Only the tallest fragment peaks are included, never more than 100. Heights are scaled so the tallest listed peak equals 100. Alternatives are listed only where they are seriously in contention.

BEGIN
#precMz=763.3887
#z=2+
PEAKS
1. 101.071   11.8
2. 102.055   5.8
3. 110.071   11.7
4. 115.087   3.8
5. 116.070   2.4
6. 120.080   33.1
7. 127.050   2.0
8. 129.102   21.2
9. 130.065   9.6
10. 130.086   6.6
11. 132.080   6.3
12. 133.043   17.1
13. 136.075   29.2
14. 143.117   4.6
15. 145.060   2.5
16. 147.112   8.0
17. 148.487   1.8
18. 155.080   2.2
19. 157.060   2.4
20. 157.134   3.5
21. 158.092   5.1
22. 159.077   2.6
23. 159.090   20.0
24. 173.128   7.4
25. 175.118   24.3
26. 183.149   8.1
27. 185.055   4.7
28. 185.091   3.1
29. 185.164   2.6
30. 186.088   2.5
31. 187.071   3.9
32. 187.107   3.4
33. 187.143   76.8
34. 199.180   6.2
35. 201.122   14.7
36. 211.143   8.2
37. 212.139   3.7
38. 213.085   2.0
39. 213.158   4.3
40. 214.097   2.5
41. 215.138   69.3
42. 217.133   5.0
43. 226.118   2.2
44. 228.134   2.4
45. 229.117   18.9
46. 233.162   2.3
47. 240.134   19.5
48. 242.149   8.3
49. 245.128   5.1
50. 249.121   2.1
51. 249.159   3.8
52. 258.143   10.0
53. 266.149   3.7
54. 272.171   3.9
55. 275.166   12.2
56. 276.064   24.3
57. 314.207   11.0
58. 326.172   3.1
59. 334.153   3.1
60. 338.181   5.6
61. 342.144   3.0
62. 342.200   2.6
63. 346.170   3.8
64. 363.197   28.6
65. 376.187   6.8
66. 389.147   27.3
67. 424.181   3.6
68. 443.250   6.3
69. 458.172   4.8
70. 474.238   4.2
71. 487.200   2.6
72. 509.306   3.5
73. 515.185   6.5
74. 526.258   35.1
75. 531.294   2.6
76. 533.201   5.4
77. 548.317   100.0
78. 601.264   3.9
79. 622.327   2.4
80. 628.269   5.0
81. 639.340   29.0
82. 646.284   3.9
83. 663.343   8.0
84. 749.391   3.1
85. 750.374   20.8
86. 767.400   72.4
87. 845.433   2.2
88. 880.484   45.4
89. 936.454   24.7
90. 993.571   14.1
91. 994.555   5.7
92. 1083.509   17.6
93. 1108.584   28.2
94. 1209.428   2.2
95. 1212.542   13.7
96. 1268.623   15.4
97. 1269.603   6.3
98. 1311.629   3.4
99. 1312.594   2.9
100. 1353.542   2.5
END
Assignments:
mz,ion
175.118,y1 +R
363.197,y3 +ST
526.258,y4 +Y
639.340,y5 +L
767.400,y6 +Q
880.484,y7 +I
993.571,y8 +L
1108.584,y9 +D
1268.623,y10 +C[+57.0215]
145.060,b2 +GS
258.143,b3 +I
533.201,b5 +C[+57.0215]D
646.284,b6 +L
158.092,y1-NH3
346.170,y3-NH3
749.391,y6-H2O
750.374,y6-NH3
127.050,b2-H2O
240.134,b3-H2O
515.185,b5-H2O
628.269,b6-H2O
342.200,int DLI
389.147,int IC[+57.0215]D
101.071,imm. Q
133.043,imm. C(cam)
136.075,imm. Y
Top hit: GSIC[+57.0215]DLIQLYSTR (prob. 99%)
Modified residues: carbamidomethylation on C4
Calculated mass: 1524.7606 Da
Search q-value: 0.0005
Measured neutral mass: 1524.763 Da

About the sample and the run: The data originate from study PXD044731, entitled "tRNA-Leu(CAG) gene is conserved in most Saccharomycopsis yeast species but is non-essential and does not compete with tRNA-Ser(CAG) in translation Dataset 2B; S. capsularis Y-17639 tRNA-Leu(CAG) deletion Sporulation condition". Biological source: Saccharomycopsis capsularis. The sample: strain: NRRL Y-17639; genotype: tRNA-Leu(CAG) deletion; material: cells; treatment: sporulation condition; medium: YM agar; time: 24 days at 25 °C. Proteins were proteolysed with trypsin. MS used: Q Exactive. Fragment peaks have been charge-reduced to 1+ wherever their charge could be determined.